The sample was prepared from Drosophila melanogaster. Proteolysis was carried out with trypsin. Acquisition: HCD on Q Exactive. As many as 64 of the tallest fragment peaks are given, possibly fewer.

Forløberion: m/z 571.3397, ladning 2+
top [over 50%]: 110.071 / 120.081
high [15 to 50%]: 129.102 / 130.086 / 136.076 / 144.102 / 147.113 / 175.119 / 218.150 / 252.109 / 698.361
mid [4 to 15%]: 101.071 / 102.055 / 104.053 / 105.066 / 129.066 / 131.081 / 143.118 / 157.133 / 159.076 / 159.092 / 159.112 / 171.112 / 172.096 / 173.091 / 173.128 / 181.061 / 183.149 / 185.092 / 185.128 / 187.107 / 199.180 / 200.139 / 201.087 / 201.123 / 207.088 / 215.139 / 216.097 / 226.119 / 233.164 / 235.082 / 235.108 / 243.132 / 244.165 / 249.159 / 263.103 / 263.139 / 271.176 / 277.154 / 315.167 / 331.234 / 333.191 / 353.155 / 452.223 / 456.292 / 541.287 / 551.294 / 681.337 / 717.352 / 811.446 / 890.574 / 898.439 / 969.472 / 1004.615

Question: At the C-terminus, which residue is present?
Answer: Lysine (K)

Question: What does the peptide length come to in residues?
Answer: Length: 10 residues.

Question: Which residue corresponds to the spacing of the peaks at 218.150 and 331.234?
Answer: Peak-to-peak difference 113.084; matches leucine or isoleucine (L/I), residue mass 113.084.

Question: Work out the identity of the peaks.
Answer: 110.071 (immonium H), 120.081 (immonium F), 129.102 (y1-H2O+), 130.086 (y1-NH3+), 147.113 (y1+), 157.133 (internal-LA-CO), 185.128 (internal-LA), 200.139 (y2-H2O+), 201.123 (y2-NH3+), 216.097 (internal-NT), 218.150 (y2+), 235.082 (b2-NH3+), 252.109 (b2+), 315.167 (internal-NTV), 331.234 (y3+), 353.155 (b3+), 452.223 (b4+), 551.294 (b5+), 681.337 (b6-NH3+), 698.361 (b6+), 811.446 (b7+), 890.574 (y8+), 1004.615 (y9+)

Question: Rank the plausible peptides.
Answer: HNTVVFILAK - 0.99